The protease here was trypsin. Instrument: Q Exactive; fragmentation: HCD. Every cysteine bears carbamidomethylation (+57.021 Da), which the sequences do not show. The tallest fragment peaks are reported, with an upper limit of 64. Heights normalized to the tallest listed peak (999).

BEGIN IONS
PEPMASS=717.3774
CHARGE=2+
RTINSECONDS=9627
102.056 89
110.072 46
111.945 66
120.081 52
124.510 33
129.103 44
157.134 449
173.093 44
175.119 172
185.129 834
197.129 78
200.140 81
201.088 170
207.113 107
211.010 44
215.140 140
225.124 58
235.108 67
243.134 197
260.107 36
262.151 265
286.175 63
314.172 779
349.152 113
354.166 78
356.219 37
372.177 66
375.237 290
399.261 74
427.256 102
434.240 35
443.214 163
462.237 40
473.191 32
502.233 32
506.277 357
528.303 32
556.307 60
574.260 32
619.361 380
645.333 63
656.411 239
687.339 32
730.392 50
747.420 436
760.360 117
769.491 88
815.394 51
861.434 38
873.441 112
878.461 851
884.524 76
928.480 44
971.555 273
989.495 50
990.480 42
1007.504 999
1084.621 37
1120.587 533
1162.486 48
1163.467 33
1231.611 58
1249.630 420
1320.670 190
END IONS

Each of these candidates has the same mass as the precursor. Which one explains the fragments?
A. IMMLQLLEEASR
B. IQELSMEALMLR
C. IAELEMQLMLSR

C (IAELEMQLMLSR).

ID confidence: 99%
Matched peaks:
imm. E 102.056
a2 157.134
int(AE-28) 173.093
y1 175.119
b2 185.129
int(AE) 201.088
int(EL-28) 215.140
int(EL-18) 225.124
int(EL) 243.134
int(MQ) 260.107
y2 262.151
a3 286.175
b3 314.172
int(ELE-18) 354.166
int(ELE) 372.177
y3 375.237
a4 399.261
b4 427.256
int(AELE) 443.214
int(LEMQ) 502.233
y4 506.277
y5 619.361
b6 687.339
y6-17 730.392
y6 747.420
b7 815.394
y7-17 861.434
y7 878.461
b8 928.480
y8-18 989.495
y8-17 990.480
y8 1007.504
y9 1120.587
y10-18 1231.611
y10 1249.630
y11 1320.670
Further peaks fit a co-eluting peptide: SFNISDIPVTAIR, charge 2, m/z 716.89; its peaks: b2 235.108, b3 349.152, b4 462.237, y6 656.411, y7 769.491, y8 884.524, y9 971.555